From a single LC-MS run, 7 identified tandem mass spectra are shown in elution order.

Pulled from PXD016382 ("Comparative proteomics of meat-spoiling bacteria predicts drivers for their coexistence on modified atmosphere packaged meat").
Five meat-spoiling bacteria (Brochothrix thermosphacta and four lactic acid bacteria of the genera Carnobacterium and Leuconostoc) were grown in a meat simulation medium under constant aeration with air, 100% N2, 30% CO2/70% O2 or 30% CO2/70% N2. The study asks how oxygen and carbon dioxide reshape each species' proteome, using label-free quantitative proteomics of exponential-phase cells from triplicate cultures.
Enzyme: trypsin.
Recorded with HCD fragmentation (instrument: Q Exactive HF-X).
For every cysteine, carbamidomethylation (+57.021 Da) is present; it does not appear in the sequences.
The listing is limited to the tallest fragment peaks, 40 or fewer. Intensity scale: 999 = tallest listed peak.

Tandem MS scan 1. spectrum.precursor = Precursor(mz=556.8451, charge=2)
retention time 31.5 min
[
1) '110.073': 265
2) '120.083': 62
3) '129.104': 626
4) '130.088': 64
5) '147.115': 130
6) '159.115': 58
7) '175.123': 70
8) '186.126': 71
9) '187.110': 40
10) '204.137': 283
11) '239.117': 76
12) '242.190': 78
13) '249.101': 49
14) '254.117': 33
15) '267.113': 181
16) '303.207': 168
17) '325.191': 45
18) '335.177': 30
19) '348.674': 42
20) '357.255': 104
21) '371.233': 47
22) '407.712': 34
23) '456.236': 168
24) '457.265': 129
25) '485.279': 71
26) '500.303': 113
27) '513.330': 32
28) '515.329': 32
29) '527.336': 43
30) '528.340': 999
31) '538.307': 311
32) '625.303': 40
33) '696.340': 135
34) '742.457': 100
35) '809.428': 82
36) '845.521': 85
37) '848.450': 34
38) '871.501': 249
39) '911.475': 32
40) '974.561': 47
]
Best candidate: LKEGAVSAPIK (99%)
Calculated monoisotopic mass: 1111.6601 Da
Matched intensity: 29%
Measured neutral mass: 1111.676 Da
Peak labels: [(129.104, "y1-H2O"), (130.088, "y1-NH3"), (147.115, "y1"), (242.190, "b2"), (357.255, "y3"), (371.233, "b3"), (500.303, "y10^2+"), (515.329, "y5"), (742.457, "y8"), (871.501, "y9")]
Likely also present: HESATVAIVGK/2 at m/z 556.32, with y2 204.137, b2 267.113, y3 303.207, b6 625.303, b7 696.340, b8 809.428, y9 845.521, y10 974.561

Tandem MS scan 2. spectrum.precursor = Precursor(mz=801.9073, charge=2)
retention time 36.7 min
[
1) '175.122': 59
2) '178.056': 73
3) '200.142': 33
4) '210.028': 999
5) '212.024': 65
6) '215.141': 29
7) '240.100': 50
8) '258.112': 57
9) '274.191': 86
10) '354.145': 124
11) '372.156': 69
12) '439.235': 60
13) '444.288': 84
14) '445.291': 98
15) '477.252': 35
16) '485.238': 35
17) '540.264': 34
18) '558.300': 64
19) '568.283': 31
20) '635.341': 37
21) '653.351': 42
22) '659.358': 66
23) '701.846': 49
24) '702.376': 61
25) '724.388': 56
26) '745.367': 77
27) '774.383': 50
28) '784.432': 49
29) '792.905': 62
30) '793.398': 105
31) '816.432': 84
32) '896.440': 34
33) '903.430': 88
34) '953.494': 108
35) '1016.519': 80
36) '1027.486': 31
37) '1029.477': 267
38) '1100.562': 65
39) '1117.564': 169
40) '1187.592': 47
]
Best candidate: ISNTSFHNGEIEVR (99%)
Calculated monoisotopic mass: 1601.7798 Da
Matched intensity: 22%
Measured neutral mass: 1601.800 Da
Peak labels: [(175.122, "y1"), (274.191, "y2"), (477.252, "y8^2+"), (485.238, "b5-H2O"), (701.846, "y12^2+"), (745.367, "y13^2+"), (792.905, "p-H2O^2+"), (793.398, "p-NH3^2+"), (816.432, "y7"), (953.494, "y8"), (1100.562, "y9"), (1187.592, "y10")]
Likely also present: EQNITLEDTPQGTR/2 at m/z 801.40, with b2 258.112, b3 372.156, y6 659.358, y7 774.383, y8 903.430, y9 1016.519, y10 1117.564

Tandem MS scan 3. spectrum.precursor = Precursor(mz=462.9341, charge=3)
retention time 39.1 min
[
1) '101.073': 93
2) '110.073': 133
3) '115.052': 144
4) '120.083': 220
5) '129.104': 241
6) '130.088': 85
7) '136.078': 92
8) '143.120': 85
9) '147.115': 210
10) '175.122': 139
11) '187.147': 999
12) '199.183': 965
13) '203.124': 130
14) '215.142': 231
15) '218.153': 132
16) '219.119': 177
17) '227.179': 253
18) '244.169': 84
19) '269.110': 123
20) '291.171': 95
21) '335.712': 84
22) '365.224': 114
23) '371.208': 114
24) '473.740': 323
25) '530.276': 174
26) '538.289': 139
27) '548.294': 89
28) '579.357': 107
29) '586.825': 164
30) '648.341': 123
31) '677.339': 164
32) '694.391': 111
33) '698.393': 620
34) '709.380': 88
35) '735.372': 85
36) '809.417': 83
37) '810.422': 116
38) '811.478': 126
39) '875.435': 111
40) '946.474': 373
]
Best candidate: TILIADDDKNIR (90%)
Calculated monoisotopic mass: 1385.7514 Da
Matched intensity: 29%
Measured neutral mass: 1385.780 Da
Peak labels: [(175.122, "y1"), (187.147, "a2"), (215.142, "b2"), (473.740, "y8^2+"), (586.825, "y10^2+"), (875.435, "y7"), (946.474, "y8")]

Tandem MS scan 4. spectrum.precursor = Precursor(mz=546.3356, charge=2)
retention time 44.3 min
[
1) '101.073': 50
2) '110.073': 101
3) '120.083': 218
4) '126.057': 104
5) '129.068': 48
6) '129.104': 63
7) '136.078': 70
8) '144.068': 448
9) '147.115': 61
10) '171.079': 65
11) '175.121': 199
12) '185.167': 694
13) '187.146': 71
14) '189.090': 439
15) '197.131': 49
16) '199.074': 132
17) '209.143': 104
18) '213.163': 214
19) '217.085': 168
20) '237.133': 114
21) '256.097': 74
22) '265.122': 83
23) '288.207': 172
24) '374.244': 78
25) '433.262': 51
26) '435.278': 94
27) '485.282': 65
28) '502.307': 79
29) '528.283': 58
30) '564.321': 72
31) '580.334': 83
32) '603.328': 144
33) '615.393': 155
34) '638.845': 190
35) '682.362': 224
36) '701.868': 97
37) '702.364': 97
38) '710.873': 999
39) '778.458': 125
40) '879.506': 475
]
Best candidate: VITYIQNLK (99%)
Calculated monoisotopic mass: 1090.6386 Da
Matched intensity: 31%
Measured neutral mass: 1090.657 Da
Peak labels: [(101.073, "imm(Q)"), (129.104, "y1-H2O"), (136.078, "imm(Y)"), (147.115, "y1"), (185.167, "a2"), (213.163, "b2"), (374.244, "y3"), (485.282, "y4-NH3"), (502.307, "y4"), (615.393, "y5"), (778.458, "y6"), (879.506, "y7")]

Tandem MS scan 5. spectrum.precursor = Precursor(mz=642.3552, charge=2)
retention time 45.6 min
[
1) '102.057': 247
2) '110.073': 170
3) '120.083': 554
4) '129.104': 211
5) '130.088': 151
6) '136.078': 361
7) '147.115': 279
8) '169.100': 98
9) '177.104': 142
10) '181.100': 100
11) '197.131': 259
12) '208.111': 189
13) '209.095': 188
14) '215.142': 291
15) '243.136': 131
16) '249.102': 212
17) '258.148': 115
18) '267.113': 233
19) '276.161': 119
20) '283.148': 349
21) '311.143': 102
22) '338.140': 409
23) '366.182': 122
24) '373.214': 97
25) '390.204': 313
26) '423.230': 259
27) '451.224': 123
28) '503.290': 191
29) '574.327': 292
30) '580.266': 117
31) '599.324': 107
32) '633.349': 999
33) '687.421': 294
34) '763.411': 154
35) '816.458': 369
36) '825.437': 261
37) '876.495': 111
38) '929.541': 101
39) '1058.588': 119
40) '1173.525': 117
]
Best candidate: QPEIELAINEK (99%)
Calculated monoisotopic mass: 1282.6769 Da
Matched intensity: 58%
Measured neutral mass: 1282.696 Da
Peak labels: [(102.057, "imm(E)"), (129.104, "y1-H2O"), (130.088, "y1-NH3"), (147.115, "y1"), (208.111, "b2-H2O"), (209.095, "b2-NH3"), (215.142, "int EI-CO"), (243.136, "int EI"), (258.148, "y2-H2O"), (276.161, "y2"), (338.140, "b3-NH3"), (390.204, "y3"), (451.224, "b4-NH3"), (503.290, "y4"), (574.327, "y5"), (580.266, "b5-NH3"), (633.349, "p-H2O^2+"), (763.411, "b7-H2O"), (816.458, "y7"), (876.495, "b8-H2O"), (929.541, "y8"), (1058.588, "y9")]

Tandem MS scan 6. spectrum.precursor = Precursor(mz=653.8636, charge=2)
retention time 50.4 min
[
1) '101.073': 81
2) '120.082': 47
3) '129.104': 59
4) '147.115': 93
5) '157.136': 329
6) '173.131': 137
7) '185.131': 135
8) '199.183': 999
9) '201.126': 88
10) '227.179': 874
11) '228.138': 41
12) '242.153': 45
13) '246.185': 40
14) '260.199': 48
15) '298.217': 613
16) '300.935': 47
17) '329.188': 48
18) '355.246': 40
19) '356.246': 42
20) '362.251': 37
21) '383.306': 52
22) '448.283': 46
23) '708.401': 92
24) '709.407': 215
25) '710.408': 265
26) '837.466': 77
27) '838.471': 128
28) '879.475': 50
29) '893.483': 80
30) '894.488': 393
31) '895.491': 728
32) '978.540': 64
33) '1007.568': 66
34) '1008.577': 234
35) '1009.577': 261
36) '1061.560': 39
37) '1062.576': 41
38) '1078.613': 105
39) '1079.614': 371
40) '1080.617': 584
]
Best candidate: SLQVNIYNDLK (90%)
Calculated monoisotopic mass: 1305.6929 Da
Matched intensity: 9%
Measured neutral mass: 1305.713 Da
Peak labels: [(101.073, "imm(Q)"), (129.104, "y1-H2O"), (147.115, "y1"), (173.131, "a2"), (201.126, "b2"), (260.199, "y2"), (329.188, "b3"), (879.475, "y7"), (978.540, "y8")]
Likely also present: LIAIGGAPYSTLK/2 at m/z 652.39, with b2 227.179, b3 298.217, y4 448.283, y6 708.401, y9 893.483

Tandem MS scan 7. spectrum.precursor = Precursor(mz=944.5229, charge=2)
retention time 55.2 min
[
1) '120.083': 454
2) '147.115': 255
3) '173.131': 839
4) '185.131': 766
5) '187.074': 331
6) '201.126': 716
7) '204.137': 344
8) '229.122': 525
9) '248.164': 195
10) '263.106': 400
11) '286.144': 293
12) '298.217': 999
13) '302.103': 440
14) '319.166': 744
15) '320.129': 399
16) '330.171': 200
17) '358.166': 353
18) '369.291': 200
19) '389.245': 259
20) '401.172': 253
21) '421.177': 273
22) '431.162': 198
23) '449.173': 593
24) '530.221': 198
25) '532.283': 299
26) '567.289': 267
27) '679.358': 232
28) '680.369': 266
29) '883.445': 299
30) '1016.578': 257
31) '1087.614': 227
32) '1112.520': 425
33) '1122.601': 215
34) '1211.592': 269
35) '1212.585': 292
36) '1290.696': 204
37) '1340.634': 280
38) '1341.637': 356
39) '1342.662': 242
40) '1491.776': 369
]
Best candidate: IALVSDTTATLDQAVIEK (90%)
Calculated monoisotopic mass: 1887.0201 Da
Matched intensity: 23%
Measured neutral mass: 1887.031 Da
Peak labels: [(147.115, "y1"), (185.131, "b2"), (298.217, "b3"), (330.171, "int TLD"), (389.245, "y3"), (1016.578, "y9"), (1087.614, "y10"), (1491.776, "y14")]